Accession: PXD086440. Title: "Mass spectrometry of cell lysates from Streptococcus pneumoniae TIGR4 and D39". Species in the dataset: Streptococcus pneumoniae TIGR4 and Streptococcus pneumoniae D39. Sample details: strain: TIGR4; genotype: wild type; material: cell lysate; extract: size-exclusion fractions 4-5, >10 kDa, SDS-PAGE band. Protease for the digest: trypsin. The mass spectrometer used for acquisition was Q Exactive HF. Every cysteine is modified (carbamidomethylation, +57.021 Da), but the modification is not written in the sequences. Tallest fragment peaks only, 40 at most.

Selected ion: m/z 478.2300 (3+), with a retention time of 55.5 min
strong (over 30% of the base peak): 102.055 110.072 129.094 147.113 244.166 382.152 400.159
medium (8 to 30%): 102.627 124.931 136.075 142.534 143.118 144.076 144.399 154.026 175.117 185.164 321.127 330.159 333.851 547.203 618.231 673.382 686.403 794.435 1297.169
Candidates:
1) HFDM[+15.9949]AETVELPK [99%]
Modified residues: oxidation on M4
Chemical formula: C63H97N15O21S
Monoisotopic mass: 1431.6704 Da
Matched intensity: 47%
Bond coverage: 6 of 11
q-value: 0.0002
Protein: Cell division protein FtsZ (ftsZ, A0A0H2ZNE0)
Taxon: Streptococcus pneumoniae
Observed mass: 1431.668 Da
Order not shown by the fragments: H1-D3, T7-L10
Annotation: imm(E) 102.06, imm(H) 110.07, y1 147.11, y2 244.17, b3-18 382.15, b3 400.16, b4 547.20, b5 618.23, y6 686.40